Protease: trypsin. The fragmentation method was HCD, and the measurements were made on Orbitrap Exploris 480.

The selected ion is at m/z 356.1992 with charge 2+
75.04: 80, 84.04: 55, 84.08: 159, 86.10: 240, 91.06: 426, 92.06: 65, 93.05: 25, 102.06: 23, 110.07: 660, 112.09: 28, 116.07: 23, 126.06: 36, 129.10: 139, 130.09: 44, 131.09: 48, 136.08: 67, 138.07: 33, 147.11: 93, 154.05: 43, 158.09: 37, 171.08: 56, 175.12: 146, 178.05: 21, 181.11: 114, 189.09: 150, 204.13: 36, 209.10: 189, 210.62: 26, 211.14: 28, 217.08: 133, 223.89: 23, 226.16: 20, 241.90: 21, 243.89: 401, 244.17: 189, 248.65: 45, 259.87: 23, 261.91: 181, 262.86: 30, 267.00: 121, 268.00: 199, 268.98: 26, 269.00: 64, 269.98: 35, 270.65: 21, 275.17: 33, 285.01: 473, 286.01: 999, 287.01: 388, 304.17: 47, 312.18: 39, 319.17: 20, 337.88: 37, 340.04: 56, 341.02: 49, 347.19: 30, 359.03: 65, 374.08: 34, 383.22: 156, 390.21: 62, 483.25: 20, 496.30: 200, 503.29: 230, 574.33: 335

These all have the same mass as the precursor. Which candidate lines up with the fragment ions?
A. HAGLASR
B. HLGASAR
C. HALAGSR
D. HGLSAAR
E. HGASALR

Answer: C, HALAGSR. b and y ions matched: 4 for A, 2 for B, 6 for C, 2 for D and 2 for E.

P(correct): 0.98
Peaks accounted for: 86.10 (immonium L/I); 110.07 (immonium H); 112.09 (immonium R-NH3); 158.09 (y1-NH3); 175.12 (y1); 181.11 (a2); 209.10 (b2); 304.17 (b3-H2O); 319.17 (y3); 347.19 (parent-H2O^2); 390.21 (y4); 503.29 (y5); 574.33 (y6)